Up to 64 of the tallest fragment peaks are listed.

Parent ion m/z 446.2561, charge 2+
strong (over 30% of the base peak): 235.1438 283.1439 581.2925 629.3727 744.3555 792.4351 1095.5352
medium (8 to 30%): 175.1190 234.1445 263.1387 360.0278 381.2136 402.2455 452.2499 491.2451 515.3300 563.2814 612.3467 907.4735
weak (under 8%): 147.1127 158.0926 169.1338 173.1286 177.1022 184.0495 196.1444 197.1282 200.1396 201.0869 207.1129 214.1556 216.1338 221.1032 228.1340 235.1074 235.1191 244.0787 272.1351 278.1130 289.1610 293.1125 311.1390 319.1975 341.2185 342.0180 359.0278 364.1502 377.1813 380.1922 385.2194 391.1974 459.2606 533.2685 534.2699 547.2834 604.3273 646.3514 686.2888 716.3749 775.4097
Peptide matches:
- VYNLINR (99%)
Formula: C40H66N12O11 | Theoretical neutral mass: 890.4974 Da | Bonds covered: 6 of 6 | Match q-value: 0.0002 | Organism: Mus musculus | Neutral mass: 890.498 Da
Peak annotations:
- 158.0926: y1-NH3
- 175.1190: y1
- 200.1396: internal NL-CO
- 228.1340: internal NL
- 235.1438: a2
- 263.1387: b2
- 272.1351: y2-NH3
- 278.1130: internal YN
- 289.1610: y2
- 341.2185: internal NLI
- 377.1813: b3
- 385.2194: y3-NH3
- 391.1974: internal YNL
- 402.2455: y3
- 515.3300: y4
- 612.3467: y5-NH3
- 629.3727: y5
- 775.4097: y6-NH3
- 792.4351: y6

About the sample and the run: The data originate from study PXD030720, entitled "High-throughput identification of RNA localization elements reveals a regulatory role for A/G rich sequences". The biological source of the sample is Mus musculus. Sample details: material: RNA pull-down eluate from differentiated neuronal cell lysate; extract: desthiobiotinylated RNA affinity purification. Digestion: trypsin. These spectra were measured on Q Exactive HF. Fragment m/z values are singly charged equivalents where a charge could be assigned, and as recorded otherwise.